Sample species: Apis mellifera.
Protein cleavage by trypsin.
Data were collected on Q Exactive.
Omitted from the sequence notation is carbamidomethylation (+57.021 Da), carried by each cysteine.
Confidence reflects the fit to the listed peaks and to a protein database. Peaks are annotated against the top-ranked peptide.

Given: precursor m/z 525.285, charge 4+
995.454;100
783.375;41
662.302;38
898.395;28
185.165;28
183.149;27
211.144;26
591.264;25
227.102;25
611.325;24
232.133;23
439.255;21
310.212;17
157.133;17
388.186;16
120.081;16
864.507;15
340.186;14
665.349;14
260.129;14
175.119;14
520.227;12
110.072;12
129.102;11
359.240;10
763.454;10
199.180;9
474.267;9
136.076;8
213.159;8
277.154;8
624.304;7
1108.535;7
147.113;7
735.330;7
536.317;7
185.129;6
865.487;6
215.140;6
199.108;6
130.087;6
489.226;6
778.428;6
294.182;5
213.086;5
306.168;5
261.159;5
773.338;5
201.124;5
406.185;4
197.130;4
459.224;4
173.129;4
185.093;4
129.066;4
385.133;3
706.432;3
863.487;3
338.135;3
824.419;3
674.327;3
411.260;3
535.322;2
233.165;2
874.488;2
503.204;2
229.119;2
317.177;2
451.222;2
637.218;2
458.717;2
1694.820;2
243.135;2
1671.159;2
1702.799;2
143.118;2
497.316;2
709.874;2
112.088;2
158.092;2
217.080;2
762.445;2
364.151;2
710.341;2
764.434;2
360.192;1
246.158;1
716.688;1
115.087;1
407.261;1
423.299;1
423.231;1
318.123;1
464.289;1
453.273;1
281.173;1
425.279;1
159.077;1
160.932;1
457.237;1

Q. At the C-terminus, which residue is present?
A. Arginine, written R.

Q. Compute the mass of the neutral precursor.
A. It comes to 2097.111 Da, via (m/z − 1.00728) × 4.

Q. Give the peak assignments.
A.
  110.07 imm. H
  112.09 imm. R-NH3
  158.09 y1-NH3
  175.12 y1
  185.17 a2
  213.16 b2
  246.16 y2
  306.17 y5²⁺
  310.21 b3
  340.19 int. PEI
  359.24 y3
  385.13 int. PDGD
  423.30 b4
  439.26 int. PIVE
  453.27 int. PEIL
  457.24 y4-NH3
  474.27 y4
  489.23 y9-H2O²⁺
  611.33 y5
  637.22 int. PDGDHD
  665.35 int. PIVEPE
  783.38 y7
  898.40 y8
  995.45 y9
  1108.54 y10

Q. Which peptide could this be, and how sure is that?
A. IVPIVEPEILPDGDHDLAR
Assignment confidence: 0.99
Alternative assignments: none

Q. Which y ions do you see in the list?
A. y1, y2, y3, y4, y5, y7, y8, y9 and y10.

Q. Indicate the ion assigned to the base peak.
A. The ion y9 gives the peak at m/z 995.454; it corresponds to the last 9 residues (PDGDHDLAR), charge 1+.